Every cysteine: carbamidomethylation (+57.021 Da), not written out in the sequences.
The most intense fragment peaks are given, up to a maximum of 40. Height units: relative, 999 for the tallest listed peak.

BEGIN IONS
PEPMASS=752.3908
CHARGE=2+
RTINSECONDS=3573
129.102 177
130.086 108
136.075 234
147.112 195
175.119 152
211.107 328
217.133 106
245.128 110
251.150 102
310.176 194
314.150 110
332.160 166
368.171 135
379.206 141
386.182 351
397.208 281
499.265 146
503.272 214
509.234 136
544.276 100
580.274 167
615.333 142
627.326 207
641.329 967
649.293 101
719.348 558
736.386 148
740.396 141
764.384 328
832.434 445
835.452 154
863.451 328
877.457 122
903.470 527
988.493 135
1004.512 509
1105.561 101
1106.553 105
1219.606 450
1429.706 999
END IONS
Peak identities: y1-H2O = 129.10 | y1-NH3 = 130.09 | Y immonium = 136.08 | y1 = 147.11 | y2 = 310.18 | internal PFS-H2O = 314.15 | internal PFS = 332.16 | b3-H2O = 368.17 | internal HLQ = 379.21 | b3 = 386.18 | y3 = 397.21 | b4 = 499.27 | y4 = 544.28 | b5 = 627.33 | y5 = 641.33 | a6 = 736.39 | y6 = 740.40 | b6 = 764.38 | a7 = 835.45 | b7 = 863.45 | y7 = 877.46 | y8-NH3 = 988.49
Likeliest peptide: FTHLQHVPFSYK
Posterior probability: 99%
Could also be: none
Calculated monoisotopic mass: 1502.7670 Da; Precursor error: +0.0 ppm; Matched intensity: 48%; Backbone bonds with an ion: 9 of 11; Protein: Tyrosinase copper-binding domain-containing protein (g.24547, A0A1B6ERM2); Location: 385-396

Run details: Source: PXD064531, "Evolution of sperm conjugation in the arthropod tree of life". Experimental condition: organism: Cuerna striata; material: spermatostyles (pooled from several males); extract: SDS-PAGE gel slice, in-gel tryptic digest; fraction: gel slice 3. Proteins were proteolysed with trypsin. These spectra were measured on Orbitrap Fusion Lumos.